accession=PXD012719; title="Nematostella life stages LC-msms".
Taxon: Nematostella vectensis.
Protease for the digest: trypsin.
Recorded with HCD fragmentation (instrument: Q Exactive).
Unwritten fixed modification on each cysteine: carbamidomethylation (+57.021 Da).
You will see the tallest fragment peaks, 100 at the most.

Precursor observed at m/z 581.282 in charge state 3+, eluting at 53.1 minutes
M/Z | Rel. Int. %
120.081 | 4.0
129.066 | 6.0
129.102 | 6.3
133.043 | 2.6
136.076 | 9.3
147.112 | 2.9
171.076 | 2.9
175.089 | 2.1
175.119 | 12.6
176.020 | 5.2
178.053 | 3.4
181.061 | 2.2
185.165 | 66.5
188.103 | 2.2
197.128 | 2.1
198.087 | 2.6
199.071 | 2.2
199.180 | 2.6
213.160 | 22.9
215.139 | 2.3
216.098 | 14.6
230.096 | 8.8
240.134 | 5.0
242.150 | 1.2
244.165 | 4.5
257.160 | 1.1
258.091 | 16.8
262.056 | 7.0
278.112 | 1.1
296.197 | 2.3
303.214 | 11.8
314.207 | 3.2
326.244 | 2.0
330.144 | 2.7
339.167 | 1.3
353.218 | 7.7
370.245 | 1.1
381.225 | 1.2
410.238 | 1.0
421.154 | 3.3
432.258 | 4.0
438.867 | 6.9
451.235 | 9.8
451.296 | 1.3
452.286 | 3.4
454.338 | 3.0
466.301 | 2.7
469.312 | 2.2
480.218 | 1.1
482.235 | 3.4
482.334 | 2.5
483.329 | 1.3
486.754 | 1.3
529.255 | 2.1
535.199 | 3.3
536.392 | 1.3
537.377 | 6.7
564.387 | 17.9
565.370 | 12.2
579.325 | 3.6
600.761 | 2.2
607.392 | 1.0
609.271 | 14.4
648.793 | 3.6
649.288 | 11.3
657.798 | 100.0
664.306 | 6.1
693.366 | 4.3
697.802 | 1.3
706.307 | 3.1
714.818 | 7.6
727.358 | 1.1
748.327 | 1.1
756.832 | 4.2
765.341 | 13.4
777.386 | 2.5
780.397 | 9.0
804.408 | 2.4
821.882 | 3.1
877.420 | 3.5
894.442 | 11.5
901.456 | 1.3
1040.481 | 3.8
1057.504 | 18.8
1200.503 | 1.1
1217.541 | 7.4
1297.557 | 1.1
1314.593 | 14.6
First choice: VITNPCYNSNFEKR (very strong, 99%)
PTMs: only the fixed ones | Molecular formula: C75H116N22O24S | Monoisotopic mass: 1740.8254 Da | Explained intensity: 73% | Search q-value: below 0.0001 | Protein match: Uncharacterized protein (NEMVEDRAFT_v1g236715, A7RX67) | Position in protein: 248-261 | Organism: Nematostella vectensis | Measured neutral mass: 1740.824 Da | Order not shown by the fragments: none
Fragment assignments:
ion	m/z
y1+ +R	175.119
y2+ +K	303.214
y3+ +E	432.258
y4+ +F	579.325
y5+ +N	693.366
y6+ +S	780.397
y7+ +N	894.442
y8+ +Y	1057.504
y8++	529.255
y9+ +C	1217.541
y9++	609.271
y10+ +P	1314.593
y10++	657.798
y11++ +N	714.818
y12++ +T	765.341
y13++ +I	821.882
b2+ +VI	213.160
b3+ +T	314.207
y7-NH3+	877.420
y8-NH3+	1040.481
y9-NH3+	1200.503
y9-NH3++	600.761
y10-NH3+	1297.557
y10-H2O++	648.793
y10-NH3++	649.288
y11-NH3++	706.307
y12-NH3++	756.832
b3-H2O+	296.197
b4-H2O+	410.238
a2+	185.165
internal TN-CO	188.103
internal IT-H2O	197.128
internal TN-H2O	198.087
internal IT	215.139
internal TN	216.098
internal PC-CO	230.096
internal PC	258.091
internal YN	278.112
internal PCY	421.154
internal NPCY	535.199
Imm-F	120.081
Imm-C(cam)	133.043
Imm-Y	136.076